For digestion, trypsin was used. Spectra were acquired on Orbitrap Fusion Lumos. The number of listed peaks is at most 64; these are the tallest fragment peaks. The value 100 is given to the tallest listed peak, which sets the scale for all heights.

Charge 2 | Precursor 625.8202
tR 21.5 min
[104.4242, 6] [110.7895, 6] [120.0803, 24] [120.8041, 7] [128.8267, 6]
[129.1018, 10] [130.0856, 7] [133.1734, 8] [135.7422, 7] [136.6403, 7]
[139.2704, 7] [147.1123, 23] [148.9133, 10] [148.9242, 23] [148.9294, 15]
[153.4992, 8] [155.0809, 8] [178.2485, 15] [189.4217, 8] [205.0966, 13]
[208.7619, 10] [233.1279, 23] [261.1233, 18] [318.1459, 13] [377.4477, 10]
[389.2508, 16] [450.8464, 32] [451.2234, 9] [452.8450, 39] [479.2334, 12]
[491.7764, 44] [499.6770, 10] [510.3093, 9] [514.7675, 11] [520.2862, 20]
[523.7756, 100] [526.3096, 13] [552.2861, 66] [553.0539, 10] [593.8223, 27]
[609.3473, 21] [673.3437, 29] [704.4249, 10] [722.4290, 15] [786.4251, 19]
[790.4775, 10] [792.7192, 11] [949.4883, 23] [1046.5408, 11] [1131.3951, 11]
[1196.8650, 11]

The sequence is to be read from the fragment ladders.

Precursor m/z 625.8202 at 2+ works out to 1249.626 Da neutral mass.

y ions, from the C-terminus, starting at water plus a proton (19.018):
y1 147.1123: +128.0945 = K
y3 389.2508: +242.1385 = a gap that could be E + L/I, or K + N
y4 526.3096: +137.0588 = H
y5 673.3437: +147.0341 = M(+15.99)
y6 786.4251: +113.0814 = L/I
y7 949.4883: +163.0632 = Y
y8 1046.5408: +97.0525 = P
From the last y ion up to MH+: 204.09 = a gap that could be F + G

These steps get as far as [204.09 Da]PYLM[+15.9949]H[242.1385 Da]K, leaving the gaps open. Leu and Ile weigh the same, so both are written L.

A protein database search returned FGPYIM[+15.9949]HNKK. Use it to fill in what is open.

FG accounts for the 204.09 gap (calc. 204.090).
NK accounts for the 242.1385 gap (calc. 242.138).
Its calculated mass is 1249.628 Da, and the precursor gives 1249.626.

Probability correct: 0.99
Peak labels: 523.7756 = y8^2+, 552.2861 = y9^2+, 491.7764 = y8-CH4SO^2+, 673.3437 = y5, 593.8223 = p-CH4SO^2+, 120.0803 = immonium F, 949.4883 = y7, 147.1123 = y1, 609.3473 = y5-CH4SO, 520.2862 = y9-CH4SO^2+, 786.4251 = y6, 389.2508 = y3, 722.4290 = y6-CH4SO, 205.0966 = b2, 318.1459 = internal GPY, 526.3096 = y4, 1046.5408 = y8, 129.1018 = y1-H2O, 130.0856 = y1-NH3